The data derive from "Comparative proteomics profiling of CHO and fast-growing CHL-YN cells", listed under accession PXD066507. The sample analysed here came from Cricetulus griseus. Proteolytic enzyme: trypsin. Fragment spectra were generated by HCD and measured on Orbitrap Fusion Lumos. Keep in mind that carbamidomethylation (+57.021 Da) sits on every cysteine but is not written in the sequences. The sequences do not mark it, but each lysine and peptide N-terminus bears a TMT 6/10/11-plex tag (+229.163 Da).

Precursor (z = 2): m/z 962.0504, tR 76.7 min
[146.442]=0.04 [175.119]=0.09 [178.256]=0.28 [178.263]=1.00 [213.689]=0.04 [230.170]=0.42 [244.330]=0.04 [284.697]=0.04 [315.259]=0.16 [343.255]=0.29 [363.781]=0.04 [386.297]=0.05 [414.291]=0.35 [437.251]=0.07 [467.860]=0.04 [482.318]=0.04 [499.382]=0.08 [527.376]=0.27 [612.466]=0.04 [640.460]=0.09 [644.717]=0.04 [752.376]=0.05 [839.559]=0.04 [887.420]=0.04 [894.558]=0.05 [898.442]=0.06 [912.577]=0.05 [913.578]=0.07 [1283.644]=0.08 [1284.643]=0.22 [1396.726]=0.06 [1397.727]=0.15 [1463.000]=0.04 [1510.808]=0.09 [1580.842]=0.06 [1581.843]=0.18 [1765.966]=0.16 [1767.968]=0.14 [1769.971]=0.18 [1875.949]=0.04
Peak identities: 175.12 = y1, 230.17 = intact tag, 315.26 = a1, 343.26 = b1, 386.30 = a2, 414.29 = b2, 437.25 = y3, 499.38 = a3, 527.38 = b3, 612.47 = a4, 640.46 = b4, 894.56 = b7-H2O, 898.44 = y7, 912.58 = b7, 1283.64 = y11, 1396.73 = y12, 1580.84 = y14
Best match: LALIGQSLFGQEVYR
Estimated confidence: 99%
Modified residues: only the fixed ones; Formula: C86[13C]4H144N21[15N]O24; Calculated monoisotopic mass: 1922.0828 Da; Precursor neutral mass: 1922.086 Da